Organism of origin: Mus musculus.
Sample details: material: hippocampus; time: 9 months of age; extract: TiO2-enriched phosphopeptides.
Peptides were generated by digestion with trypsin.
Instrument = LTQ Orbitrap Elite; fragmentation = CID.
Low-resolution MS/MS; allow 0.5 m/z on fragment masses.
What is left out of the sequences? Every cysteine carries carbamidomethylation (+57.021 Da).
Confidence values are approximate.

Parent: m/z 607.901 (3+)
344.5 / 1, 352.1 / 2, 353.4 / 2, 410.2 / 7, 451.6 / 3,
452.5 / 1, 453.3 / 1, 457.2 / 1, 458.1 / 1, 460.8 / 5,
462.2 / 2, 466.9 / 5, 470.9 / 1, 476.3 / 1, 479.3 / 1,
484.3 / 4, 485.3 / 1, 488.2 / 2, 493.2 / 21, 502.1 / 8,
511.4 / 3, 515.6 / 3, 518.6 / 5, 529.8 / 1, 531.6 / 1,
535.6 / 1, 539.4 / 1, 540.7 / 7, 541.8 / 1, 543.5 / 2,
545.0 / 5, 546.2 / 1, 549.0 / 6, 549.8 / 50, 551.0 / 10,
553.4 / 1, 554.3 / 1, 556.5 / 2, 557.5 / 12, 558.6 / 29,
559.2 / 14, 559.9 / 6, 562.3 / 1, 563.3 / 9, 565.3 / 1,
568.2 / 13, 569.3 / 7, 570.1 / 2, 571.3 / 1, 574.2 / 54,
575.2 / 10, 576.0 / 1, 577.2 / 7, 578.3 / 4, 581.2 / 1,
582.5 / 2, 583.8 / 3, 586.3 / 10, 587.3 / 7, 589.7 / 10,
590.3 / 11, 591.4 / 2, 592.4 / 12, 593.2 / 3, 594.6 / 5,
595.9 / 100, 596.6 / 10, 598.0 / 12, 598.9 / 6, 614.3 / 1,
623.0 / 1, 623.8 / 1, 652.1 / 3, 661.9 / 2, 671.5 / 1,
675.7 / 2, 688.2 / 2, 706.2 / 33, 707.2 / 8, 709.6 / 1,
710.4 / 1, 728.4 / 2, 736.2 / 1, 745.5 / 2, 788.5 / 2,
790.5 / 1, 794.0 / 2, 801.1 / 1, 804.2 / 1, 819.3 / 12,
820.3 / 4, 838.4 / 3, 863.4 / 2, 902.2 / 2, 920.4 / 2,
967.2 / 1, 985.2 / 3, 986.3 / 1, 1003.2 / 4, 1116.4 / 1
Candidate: ESS(ph)DSTNTTIEDEDAK (tentative, 40%); or ES(ph)SDSTNTTIEDEDAK (doubtful, 35%); or ESSDS(ph)TNTTIEDEDAK (doubtful, 20%)
The fragments leave the site open.
Protein match: Calcium/calmodulin-dependent protein kinase type II subunit beta (Camk2b, P28652); Position in protein: 393-408; Taxon: Mus musculus
Explained peaks (first sequence): b11-H3PO4²⁺ (574.2); b10-H2O²⁺ (549.8); y6 (706.2); b10²⁺ (558.6); b9-H2O²⁺ (493.2); y10²⁺ or b5-H2O (568.2); y7 (819.3); b5 (586.3); y6 isotope (707.2); y5 (577.2); y7²⁺ (410.2); y8²⁺ (460.8); y7 isotope (820.3); y5 isotope (578.3); b9 (1003.2); y9²⁺ (511.4); b9-H2O (985.2); y8 (920.4); b9-H2O isotope (986.3)